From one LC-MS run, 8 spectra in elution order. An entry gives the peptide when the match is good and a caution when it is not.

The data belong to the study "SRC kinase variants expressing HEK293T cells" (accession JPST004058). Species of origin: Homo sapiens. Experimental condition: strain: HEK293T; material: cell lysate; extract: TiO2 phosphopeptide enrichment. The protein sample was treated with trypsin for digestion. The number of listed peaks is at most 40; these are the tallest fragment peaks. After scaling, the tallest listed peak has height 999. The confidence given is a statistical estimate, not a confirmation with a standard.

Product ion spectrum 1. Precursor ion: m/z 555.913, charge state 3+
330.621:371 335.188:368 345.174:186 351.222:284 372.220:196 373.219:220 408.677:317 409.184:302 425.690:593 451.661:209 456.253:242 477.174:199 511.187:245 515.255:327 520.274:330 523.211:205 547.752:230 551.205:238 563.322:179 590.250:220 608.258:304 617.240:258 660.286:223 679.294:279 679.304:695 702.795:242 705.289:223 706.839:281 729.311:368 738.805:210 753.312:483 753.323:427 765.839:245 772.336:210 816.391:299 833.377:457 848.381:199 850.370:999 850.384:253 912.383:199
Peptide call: HAY(ph)VHKPYLY(ph)SK
Confidence: very strong
Modifications: phosphorylation on Y3 and phosphorylation on Y10 | Calculated mass: 1664.7153 Da | Residues whose order the peaks leave open: H1-A2, Y3-V4, H5-K6, Y10-K12
Peaks accounted for: 408.677: b6²⁺; 425.690: y6²⁺; 477.174: y3; 551.205: b4; 590.250: y4; 608.258: int(Y(ph)VHK); 729.311: y10²⁺; 753.323: y5; 850.370: y6

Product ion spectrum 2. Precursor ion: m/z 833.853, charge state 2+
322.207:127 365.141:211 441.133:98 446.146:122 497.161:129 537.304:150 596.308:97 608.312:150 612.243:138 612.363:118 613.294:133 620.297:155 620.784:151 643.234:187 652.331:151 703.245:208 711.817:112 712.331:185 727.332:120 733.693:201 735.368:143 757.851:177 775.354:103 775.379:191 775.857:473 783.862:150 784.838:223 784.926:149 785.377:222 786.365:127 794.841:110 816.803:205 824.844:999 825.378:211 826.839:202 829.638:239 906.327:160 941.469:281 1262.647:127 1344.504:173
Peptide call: EDSNS(ph)LTLNHEAEK
Confidence: weak
Alternative assignments: EDS(ph)NSLTLNHEAEK (weak)
The fragments leave the site open.
Peaks accounted for, assuming the first: 613.294: y5; 711.817: y12²⁺; 727.332: y6; 824.844: precursor-H2O²⁺; 941.469: y8

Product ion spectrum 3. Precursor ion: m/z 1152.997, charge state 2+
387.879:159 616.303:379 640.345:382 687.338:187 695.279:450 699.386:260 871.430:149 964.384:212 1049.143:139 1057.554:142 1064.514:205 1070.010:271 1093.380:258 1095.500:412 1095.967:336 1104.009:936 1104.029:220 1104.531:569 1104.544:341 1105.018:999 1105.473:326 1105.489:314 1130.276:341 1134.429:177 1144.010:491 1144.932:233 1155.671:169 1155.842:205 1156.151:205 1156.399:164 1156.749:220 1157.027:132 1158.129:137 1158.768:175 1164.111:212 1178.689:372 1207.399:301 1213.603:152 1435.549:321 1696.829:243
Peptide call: S(ph)RSGSS(ph)QELDVKPSASPQER
Confidence: very weak
Alternative assignments: S(ph)RSGS(ph)SQELDVKPSASPQER (very weak); S(ph)RS(ph)GSSQELDVKPSASPQER (very weak); SRS(ph)GSS(ph)QELDVKPSASPQER (very weak)
The fragments leave the site open.
Peaks accounted for, assuming the first: 616.303: y5; 687.338: y6; 871.430: y8; 1104.009: precursor-H3PO4²⁺; 1207.399: b10; 1213.603: y11

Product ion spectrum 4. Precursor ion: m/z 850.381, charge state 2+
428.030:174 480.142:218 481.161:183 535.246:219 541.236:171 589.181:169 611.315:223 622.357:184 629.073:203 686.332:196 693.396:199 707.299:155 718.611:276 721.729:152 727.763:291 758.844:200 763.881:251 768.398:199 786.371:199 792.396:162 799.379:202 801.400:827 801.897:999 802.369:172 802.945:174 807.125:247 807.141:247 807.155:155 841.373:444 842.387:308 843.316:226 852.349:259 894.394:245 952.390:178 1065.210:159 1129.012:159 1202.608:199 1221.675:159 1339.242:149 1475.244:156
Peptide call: S(ph)PQSPGGNIC(cam)HLGAPK
Confidence: weak
Alternative assignments: SPQS(ph)PGGNIC(cam)HLGAPK (very weak)
The fragments leave the site open.
Peaks accounted for, assuming the first: 480.142: b4; 622.357: y6; 707.299: b8-H3PO4; 801.400: precursor-H3PO4²⁺; 801.897: precursor-H3PO4²⁺+i; 841.373: precursor-H2O²⁺

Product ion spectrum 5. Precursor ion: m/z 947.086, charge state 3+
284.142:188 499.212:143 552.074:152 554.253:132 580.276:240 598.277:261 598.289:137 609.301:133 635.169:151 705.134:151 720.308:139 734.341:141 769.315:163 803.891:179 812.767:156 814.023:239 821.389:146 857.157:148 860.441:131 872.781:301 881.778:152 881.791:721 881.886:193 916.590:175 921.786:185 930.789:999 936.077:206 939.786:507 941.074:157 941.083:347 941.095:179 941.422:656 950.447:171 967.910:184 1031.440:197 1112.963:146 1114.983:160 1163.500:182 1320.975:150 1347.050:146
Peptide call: QATTNVYQVQTGSEY(ph)TDTSNHSSLK
Confidence: very weak
Alternative assignments: QATTNVYQVQTGSEYTDTSNHS(ph)SLK (very weak); QATTNVYQVQTGSEYTDTSNHSS(ph)LK (very weak); QATTNVYQVQTGSEYTDTS(ph)NHSSLK (very weak)
The fragments leave the site open.
Peaks accounted for, assuming the first: 499.212: b5-NH3; 598.289: b6-NH3; 941.083: precursor-H2O³⁺; 941.422: precursor-NH3³⁺; 1031.440: y18²⁺; 1112.963: y19²⁺; 1347.050: b24²⁺

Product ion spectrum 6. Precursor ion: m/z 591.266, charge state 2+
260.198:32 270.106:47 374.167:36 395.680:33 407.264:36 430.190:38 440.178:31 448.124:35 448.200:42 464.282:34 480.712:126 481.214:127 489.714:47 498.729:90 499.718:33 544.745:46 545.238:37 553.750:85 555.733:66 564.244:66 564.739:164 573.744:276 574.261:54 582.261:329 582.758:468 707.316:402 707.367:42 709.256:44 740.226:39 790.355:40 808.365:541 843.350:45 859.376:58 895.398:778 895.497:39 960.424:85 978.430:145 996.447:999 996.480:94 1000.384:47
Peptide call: GQTSTY(ph)GFLK
Confidence: very strong
Modifications: phosphorylation on Y6 | Calculated mass: 1180.5166 Da | Residues whose order the peaks leave open: G1-Q2, L9-K10
Peaks accounted for: 260.198: y2; 270.106: b3-NH3; 374.167: b4; 395.680: y6-H2O²⁺; 407.264: y3; 448.124: int(Y(ph)GF); 448.200: y7²⁺; 464.282: y4; 489.714: y8-H2O²⁺; 498.729: y8²⁺; 553.750: y9-H2O²⁺; 582.261: precursor-H2O²⁺; 582.758: precursor-NH3²⁺; 707.316: y5; 790.355: y6-H2O; 808.365: y6; 895.398: y7; 978.430: y8-H2O; 996.447: y8

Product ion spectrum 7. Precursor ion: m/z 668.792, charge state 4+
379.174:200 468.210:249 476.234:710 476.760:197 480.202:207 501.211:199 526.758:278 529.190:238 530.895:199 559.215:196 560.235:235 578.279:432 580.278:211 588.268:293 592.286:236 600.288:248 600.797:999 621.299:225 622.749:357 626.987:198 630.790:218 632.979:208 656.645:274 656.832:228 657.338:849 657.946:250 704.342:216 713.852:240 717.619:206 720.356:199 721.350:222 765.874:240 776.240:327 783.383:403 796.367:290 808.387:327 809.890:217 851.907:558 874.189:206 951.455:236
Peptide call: TSS(ph)PRS(ph)PPSSSEIFTPAHEENVR
Confidence: weak
Alternative assignments: TS(ph)S(ph)PRSPPSSSEIFTPAHEENVR (very weak); TS(ph)SPRS(ph)PPSSSEIFTPAHEENVR (very weak)
The fragments leave the site open.
Peaks accounted for, assuming the first: 476.234: y8²⁺; 480.202: b9-H3PO4²⁺; 526.758: y9²⁺; 529.190: b9²⁺; 600.288: y10²⁺; 632.979: y17³⁺; 656.832: y11²⁺; 721.350: y12²⁺; 776.240: b6; 783.383: y6; 808.387: y14²⁺; 851.907: y15²⁺; 951.455: y8

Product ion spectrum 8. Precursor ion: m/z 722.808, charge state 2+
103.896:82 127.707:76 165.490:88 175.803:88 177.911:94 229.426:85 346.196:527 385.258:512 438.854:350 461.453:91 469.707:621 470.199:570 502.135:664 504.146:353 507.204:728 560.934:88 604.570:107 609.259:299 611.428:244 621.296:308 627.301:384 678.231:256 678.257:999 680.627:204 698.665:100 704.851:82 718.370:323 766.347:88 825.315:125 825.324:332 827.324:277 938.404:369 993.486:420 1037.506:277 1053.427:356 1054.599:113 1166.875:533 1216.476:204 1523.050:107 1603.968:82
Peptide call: DLYDIFY(ph)SSGGK
Confidence: strong
Modifications: phosphorylation on Y7 | Calculated mass: 1443.5959 Da | Residues whose order the peaks leave open: D1-L2, Y7-K12
Peaks accounted for: 469.707: y8²⁺; 507.204: b4; 678.257: y6; 825.315: y7; 938.404: y8; 1053.427: y9; 1216.476: y10